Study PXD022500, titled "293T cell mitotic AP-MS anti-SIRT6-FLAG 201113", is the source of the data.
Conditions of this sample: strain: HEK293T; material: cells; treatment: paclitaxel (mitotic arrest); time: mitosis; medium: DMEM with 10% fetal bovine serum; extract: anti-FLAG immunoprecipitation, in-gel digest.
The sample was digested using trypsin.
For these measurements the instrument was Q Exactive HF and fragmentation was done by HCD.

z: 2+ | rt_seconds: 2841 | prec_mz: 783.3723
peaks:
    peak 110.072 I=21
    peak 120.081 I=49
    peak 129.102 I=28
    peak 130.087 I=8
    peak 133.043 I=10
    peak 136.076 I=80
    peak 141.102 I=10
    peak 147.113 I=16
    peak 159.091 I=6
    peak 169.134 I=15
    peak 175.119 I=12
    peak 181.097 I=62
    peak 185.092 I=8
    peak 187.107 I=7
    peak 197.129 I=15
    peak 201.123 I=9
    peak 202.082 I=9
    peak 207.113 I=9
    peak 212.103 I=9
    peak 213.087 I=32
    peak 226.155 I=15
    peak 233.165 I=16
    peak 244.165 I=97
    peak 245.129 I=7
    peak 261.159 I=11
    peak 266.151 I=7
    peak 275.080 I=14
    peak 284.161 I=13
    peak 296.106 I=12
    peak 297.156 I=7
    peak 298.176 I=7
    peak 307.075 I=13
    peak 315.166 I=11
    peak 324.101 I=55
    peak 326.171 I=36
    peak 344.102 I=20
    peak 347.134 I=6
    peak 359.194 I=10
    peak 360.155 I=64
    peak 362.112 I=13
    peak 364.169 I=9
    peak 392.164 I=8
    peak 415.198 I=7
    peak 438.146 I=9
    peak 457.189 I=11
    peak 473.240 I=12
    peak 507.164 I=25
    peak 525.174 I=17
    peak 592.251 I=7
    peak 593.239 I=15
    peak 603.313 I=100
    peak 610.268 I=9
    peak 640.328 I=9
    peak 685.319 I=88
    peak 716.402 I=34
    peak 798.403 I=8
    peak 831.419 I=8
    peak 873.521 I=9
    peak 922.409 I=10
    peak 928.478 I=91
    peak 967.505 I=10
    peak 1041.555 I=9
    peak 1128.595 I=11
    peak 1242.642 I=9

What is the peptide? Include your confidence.
YC[Carbamidomethyl]NSLPDIPFDPK, probability 99%

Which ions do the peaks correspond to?
120.081 imm. F; 129.102 y_1-H2O; 130.087 y_1-NH3; 133.043 imm. C(cam); 136.076 imm. Y; 147.113 y_1; 185.092 int PD-CO; 201.123 int SL; 202.082 int NS; 213.087 int PD; 226.155 y_2-H2O; 244.165 y_2; 245.129 int PF; 275.080 int C[Carbamidomethyl]N; 296.106 a_2; 297.156 int NSL-H2O; 298.176 int SLP; 315.166 int NSL; 324.101 b_2; 326.171 int LPD; 344.102 int C[Carbamidomethyl]NS-H2O; 359.194 y_3; 360.155 int PFD; 362.112 int C[Carbamidomethyl]NS; 438.146 b_3; 473.240 int DIPF; 507.164 b_4-H2O; 525.174 b_4; 603.313 y_5; 685.319 int PDIPFD; 716.402 y_6; 831.419 y_7; 928.478 y_8; 1041.555 y_9; 1128.595 y_10; 1242.642 y_11

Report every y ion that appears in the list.
y1, y2, y3, y5, y6, y7, y8, y9, y10 and y11.

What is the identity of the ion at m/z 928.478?
m/z 928.478 is identified as y_8, representing the last 8 residues (PDIPFDPK), charge 1+.

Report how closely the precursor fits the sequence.
From the calculated m/z, 783.3689, an error of +4.4 ppm follows.

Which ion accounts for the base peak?
That's y_5 at m/z 603.313, in other words the last 5 residues (PFDPK), charge 1+.